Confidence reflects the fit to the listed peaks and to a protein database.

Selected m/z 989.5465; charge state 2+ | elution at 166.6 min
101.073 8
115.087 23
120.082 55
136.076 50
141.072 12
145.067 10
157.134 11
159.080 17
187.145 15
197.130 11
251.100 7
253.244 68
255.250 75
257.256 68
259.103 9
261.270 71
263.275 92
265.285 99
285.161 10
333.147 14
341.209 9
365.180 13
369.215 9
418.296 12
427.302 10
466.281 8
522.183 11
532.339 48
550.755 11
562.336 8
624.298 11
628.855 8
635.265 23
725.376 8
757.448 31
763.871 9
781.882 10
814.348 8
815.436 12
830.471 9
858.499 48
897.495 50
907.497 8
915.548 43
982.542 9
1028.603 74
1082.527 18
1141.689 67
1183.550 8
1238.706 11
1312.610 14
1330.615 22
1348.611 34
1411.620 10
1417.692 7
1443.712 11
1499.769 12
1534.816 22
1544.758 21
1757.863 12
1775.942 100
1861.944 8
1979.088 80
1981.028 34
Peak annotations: b1+ +[+304.2071]-L (418.30); b2+ +N (532.34); b4+ +PQ (757.45); b5+ +T (858.50); b7+ +GL (1028.60); b8+ +I (1141.69); b11+ +DYD (1534.82); b13+ +QL (1775.94); b6-H2O+ (897.50); b9-H2O+ (1238.71); internal-DYDQ (522.18); Y immonium (136.08)
Candidate sequences:
* [+304.2071]-LNPQTGLIDYDQLAL (high, 99%)
Molecular formula: C83[13C]7H145N19[15N]2O28 | Precursor mass error: +2.1 ppm | Intensity explained: 30% | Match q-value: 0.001 | Observed mass: 1977.078 Da | Termini: one end was not made by the enzyme | Residues the ladder does not order: P3-Q4, G6-L7, D9-D11, Q12-L13, A14-L15

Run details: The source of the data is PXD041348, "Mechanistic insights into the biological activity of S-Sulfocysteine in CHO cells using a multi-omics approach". Biological source: Cricetulus griseus. Sample conditions: run type: fraction series; strain: CHO-K1 GS; material: cells; extract: tryptic peptides, high pH reversed-phase fraction; fraction: fraction 3. The proteins were cleaved with trypsin. Instrument of acquisition: timsTOF Pro.